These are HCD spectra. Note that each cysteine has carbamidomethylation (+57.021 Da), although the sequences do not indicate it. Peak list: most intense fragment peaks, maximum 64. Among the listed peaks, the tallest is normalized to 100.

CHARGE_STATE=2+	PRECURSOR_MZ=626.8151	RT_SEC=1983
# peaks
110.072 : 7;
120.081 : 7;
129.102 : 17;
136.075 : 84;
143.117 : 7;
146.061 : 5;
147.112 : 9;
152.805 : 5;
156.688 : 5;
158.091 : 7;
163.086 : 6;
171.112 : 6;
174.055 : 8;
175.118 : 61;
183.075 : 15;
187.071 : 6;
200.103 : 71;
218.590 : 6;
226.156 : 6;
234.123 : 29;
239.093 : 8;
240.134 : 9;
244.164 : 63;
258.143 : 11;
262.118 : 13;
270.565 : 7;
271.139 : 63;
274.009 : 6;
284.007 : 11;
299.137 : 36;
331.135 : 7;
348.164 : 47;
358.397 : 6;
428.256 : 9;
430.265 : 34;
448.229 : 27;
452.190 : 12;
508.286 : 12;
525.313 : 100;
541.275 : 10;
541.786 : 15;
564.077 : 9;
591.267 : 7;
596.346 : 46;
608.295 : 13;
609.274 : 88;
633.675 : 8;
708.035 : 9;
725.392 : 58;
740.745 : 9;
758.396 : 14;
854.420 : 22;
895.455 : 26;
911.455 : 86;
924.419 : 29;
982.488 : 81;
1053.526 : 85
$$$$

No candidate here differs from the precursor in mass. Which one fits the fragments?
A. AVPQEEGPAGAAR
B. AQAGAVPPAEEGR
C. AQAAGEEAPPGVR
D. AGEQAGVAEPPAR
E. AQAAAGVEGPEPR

AQAAGEEAPPGVR, choice C.

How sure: 99%
Ions assigned: 175.118 is y1, 428.256 is y4, 525.313 is y5, 596.346 is y6, 725.392 is y7, 854.420 is y8, 911.455 is y9, 982.488 is y10, 1053.526 is y11, 200.103 is b2, 271.139 is b3, 158.091 is y1-NH3, 508.286 is y5-NH3, 183.075 is b2-NH3, 187.071 is internal-GE